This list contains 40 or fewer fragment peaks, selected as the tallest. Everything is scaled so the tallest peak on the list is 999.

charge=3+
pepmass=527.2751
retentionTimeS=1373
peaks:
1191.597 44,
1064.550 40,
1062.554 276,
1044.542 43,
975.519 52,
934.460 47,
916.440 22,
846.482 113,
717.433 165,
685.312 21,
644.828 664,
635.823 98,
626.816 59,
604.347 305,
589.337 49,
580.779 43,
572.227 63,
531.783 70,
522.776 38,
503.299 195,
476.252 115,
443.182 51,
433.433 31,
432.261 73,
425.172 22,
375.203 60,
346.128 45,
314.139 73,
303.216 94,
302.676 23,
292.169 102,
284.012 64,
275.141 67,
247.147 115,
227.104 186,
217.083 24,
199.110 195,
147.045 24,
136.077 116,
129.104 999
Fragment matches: none made
Match: not identified

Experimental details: The origin of the sample is Homo sapiens. MS/MS fragmentation: HCD.